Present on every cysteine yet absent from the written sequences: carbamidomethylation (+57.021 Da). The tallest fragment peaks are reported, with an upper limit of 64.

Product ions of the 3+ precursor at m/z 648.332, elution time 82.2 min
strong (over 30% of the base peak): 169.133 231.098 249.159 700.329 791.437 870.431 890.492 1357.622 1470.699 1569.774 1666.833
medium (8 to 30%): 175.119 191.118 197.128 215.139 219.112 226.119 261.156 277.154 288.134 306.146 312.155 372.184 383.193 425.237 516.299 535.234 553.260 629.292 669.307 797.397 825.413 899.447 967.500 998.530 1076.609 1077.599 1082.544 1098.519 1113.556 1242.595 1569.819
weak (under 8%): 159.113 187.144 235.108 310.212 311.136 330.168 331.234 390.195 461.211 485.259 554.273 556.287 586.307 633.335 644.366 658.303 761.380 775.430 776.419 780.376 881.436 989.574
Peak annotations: 261.156 y2; 390.195 y3; 553.260 y4; 700.329 y5; 870.431 y7; 998.530 y8; 1113.556 y9; 1242.595 y10; 1357.622 y11; 1470.699 y12; 1569.774 y13; 1666.833 y14; 277.154 b2; 372.184 y3-H2O; 825.413 y14-NH3++; 249.159 a2; 169.133 int(PV-CO); 197.128 int(PV); 310.212 int(PVL); 311.136 int(FY); 425.237 int(PVLD); 669.307 int(PVLDED)
Peptide: IYPVLDEDKGIFYENK
How sure: almost certain
Chemical formula: C91H135N19O28; Bond coverage: 12 of 15; Protein match: Uncharacterized protein (g.24524, A0A1B6FXI1); Location: 162-177; Order not shown by the fragments: I1-Y2, G10-I11, N15-K16
Probably co-isolated: AFSVVFQNAIAK (2+), giving 219.112 b2; 306.146 b3; 331.234 y3; 791.437 y7; 989.574 y9; 1076.609 y10

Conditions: Spermatostyles microdissected from seminal vesicles, sperm removed, solubilised in Laemmli buffer, separated by SDS-PAGE into 4 slices, in-gel trypsin digestion; nanoLC C18 90 min gradient on Orbitrap Fusion Lumos, data-dependent top-20 CID MS/MS. Protease for the digest: trypsin. Data were collected on Orbitrap Fusion Lumos.